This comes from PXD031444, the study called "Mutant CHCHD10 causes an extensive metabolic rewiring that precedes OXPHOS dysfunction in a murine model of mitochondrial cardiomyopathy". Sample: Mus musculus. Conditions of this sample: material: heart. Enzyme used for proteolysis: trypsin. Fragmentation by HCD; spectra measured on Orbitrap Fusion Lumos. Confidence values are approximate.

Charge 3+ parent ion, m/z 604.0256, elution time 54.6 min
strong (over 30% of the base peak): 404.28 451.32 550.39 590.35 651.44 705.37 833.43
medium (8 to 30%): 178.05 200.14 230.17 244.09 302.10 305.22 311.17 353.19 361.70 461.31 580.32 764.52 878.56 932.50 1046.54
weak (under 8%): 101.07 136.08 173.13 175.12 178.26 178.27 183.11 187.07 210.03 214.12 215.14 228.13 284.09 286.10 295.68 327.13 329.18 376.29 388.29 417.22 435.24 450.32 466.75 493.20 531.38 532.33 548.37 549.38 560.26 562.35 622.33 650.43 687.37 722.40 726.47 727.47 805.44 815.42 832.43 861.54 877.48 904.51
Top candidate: [TMTpro]-VGEDQVNLTVK[TMTpro]
Est. probability: 99%
Modified residues: a TMTpro tag on the N-terminus and a TMTpro tag on K11; Molecular formula: C67[13C]14H138N16[15N]4O25; Precursor mass error: +3.1 ppm; Share of listed intensity explained: 75%; Bonds covered: 10 of 10; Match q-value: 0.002; Source protein: Myosin-binding protein C, cardiac-type (Mybpc3, O70468); Residues: 753-763; Protein's organism: Mus musculus; Precursor neutral mass: 1809.055 Da; Termini: one end was not made by the enzyme; Order not fixed by the main ion series: none
Interpreted peaks:
101.07 → imm. Q
187.07 → int. GE
200.14 → int. QV-CO
214.12 → int. VN
215.14 → int. LT
228.13 → int. QV
244.09 → int. DQ
284.09 → int. GED-H2O
302.10 → int. GED
305.22 → whole tag
311.17 → int. NLT-H2O
329.18 → int. NLT
376.29 → a1+
404.28 → b1+
451.32 → y1+
461.31 → b2+
550.39 → y2+
562.35 → a3+
590.35 → b3+
651.44 → y3+
687.37 → b4-H2O+
705.37 → b4+
764.52 → y4+
805.44 → a5+
815.42 → b5-H2O+
833.43 → b5+
861.54 → y5-NH3+
878.56 → y5+
904.51 → a6+
932.50 → b6+
1046.54 → b7+